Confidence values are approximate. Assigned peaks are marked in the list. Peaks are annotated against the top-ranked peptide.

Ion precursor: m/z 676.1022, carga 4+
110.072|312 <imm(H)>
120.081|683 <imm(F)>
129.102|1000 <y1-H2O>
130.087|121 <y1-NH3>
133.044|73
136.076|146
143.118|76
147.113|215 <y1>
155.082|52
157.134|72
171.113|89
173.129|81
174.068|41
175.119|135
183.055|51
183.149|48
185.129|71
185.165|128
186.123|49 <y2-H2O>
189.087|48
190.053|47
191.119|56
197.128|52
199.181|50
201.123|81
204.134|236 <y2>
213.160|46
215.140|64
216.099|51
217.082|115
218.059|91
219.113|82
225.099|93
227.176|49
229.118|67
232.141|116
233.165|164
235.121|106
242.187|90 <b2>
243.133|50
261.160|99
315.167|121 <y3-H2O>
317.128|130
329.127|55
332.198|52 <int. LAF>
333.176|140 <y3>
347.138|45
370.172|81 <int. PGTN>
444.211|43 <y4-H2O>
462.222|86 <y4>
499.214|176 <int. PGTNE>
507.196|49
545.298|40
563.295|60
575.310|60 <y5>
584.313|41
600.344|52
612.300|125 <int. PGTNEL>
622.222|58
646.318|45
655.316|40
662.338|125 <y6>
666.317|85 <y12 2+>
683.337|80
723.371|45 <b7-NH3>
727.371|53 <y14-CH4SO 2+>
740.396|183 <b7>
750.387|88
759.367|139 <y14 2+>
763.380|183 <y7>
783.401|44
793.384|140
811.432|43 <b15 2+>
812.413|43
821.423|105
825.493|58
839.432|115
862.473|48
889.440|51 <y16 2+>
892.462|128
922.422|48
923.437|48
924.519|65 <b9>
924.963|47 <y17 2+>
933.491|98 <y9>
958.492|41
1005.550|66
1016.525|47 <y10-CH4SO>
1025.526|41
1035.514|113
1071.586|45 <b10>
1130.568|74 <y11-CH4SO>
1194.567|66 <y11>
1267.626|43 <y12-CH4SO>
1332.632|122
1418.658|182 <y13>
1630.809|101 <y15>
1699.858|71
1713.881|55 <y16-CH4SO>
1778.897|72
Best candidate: IKPGTNELAFIVSHNM(ox)GLTSLEEGK, probability 0.99
Molecular formula: C118H193N31O39S
Monoisotopic mass: 2700.3793 Da
Mass error: +0.2 ppm
Intensity explained: 53%
Cleavages seen: 18 of 24
Neutral mass: 2700.380 Da
Stretches of unproven order: I1-K2, P3-E7, G17-L18

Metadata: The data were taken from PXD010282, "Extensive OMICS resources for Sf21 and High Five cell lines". Organisms in this study: Spodoptera frugiperda and Trichoplusia ni. Protein digestion was performed with trypsin. Charge deconvolution was applied to those fragments whose charge was readable.